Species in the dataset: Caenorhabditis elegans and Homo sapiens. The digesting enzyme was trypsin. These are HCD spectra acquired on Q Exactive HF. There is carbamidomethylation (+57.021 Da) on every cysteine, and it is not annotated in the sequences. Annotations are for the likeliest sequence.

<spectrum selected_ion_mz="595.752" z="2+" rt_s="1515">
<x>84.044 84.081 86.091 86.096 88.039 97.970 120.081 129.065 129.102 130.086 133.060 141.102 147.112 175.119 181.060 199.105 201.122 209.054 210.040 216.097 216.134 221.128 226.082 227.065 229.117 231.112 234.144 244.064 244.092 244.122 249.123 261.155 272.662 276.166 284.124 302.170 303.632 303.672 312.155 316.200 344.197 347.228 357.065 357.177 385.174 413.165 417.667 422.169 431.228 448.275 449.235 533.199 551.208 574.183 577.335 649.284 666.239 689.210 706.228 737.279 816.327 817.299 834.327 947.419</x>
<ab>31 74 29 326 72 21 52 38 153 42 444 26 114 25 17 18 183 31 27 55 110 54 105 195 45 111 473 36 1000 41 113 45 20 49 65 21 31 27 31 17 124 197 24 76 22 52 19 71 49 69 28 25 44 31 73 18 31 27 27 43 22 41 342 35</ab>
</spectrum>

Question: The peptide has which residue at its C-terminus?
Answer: K (lysine).

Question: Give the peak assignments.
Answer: 147.112 (y1 +K); 422.169 (y3 +CN[+0.9840]); 551.208 (y4 +E); 666.239 (y5 +D); 737.279 (y6 +A); 834.327 (y7 +P); 417.667 (y7(2+)); 947.419 (y8 +L); 244.092 (b2 +DQ); 357.177 (b3 +L); 129.102 (y1-18); 130.086 (y1-17); 533.199 (y4-18); 817.299 (y7-17); 226.082 (b2-18); 227.065 (b2-17); 88.039 (a1); 216.097 (a2); 284.124 (PAD internal); 413.165 (PADE internal); 84.044 (immonium E-18); 84.081 (immonium K-17); 86.096 (immonium L/I)

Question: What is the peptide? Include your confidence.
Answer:
- DQLPADECN[+0.9840]K, confident, 98%

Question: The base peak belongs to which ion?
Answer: The signal at m/z 244.092 corresponds to b2, namely the first 2 residues (DQ), charge 1+.